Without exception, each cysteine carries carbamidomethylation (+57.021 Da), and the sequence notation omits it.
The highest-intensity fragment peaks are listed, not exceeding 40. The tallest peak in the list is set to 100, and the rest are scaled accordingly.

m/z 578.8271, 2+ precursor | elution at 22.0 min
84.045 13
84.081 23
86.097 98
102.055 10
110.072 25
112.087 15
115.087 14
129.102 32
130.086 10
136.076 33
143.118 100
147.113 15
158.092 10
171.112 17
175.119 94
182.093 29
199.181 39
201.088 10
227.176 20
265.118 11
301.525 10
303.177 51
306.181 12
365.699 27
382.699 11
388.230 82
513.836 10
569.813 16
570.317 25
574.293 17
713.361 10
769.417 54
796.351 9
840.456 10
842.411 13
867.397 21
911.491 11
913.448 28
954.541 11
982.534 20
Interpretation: LLAERADAAAR (0.99)
Modified residues: none
Chemical formula: C48H85N17O16
Calculated mass: 1155.6360 Da
Precursor mass error: +3.1 ppm
Explained intensity: 59%
Bonds covered: 7 of 10
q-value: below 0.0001
Order not fixed by the main ion series: A3-E4, A6-D7
Assignments:
84.045,immonium E-H2O
86.097,immonium L/I
102.055,immonium E
112.087,immonium R-NH3
158.092,y1-NH3
175.119,y1
199.181,a2
201.088,AE internal
227.176,b2
365.699,y7 2+
388.230,y4
569.813,precursor-H2O 2+
570.317,precursor-NH3 2+
574.293,y6
713.361,y7-NH3
769.417,b7
840.456,b8
842.411,y8-NH3
911.491,b9
913.448,y9-NH3
954.541,a10
982.534,b10

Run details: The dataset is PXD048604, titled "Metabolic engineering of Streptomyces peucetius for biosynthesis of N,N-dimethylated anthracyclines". The analysed material came from Streptomyces peucetius subsp. caesius. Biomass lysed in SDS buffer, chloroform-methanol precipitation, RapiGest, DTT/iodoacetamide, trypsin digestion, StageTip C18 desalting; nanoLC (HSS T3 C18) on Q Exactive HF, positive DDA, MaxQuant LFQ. The proteins were cleaved with trypsin. Recorded with HCD fragmentation (instrument: Q Exactive HF).